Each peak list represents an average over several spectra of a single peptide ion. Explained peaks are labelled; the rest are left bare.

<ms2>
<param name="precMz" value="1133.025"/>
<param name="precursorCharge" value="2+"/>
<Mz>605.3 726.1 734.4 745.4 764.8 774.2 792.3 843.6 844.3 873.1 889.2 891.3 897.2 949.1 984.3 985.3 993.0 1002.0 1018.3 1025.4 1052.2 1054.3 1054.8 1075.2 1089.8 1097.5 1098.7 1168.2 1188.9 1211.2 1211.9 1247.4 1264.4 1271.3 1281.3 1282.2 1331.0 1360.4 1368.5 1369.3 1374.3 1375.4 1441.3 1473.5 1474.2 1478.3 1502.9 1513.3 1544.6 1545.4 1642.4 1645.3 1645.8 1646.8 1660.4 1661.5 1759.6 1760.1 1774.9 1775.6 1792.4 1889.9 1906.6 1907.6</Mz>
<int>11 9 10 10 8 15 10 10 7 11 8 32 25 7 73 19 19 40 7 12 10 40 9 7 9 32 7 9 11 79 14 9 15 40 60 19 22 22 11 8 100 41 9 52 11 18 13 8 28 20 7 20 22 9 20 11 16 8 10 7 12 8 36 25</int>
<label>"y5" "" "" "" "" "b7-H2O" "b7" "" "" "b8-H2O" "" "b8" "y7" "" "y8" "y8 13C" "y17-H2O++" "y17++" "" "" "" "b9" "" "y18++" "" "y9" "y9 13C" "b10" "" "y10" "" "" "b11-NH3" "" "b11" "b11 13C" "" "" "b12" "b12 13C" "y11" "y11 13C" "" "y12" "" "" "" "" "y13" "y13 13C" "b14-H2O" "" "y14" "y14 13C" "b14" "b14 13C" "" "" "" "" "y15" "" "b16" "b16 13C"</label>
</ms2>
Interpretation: DFPLFTAVYNISYEDMDPK - 99%
Molecular formula: C105H149N21O33S; Share of listed intensity explained: 72%; Cleavages seen: 13 of 18; Protein: Glycerol-3-phosphate dehydrogenase [NAD(+)] 1 (gpd1, P21696); Residues: 345-363

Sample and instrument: The sample was obtained from Schizosaccharomyces pombe. How were the ions fragmented? By CID. Fragment masses are of low resolution, good to about 0.5 m/z.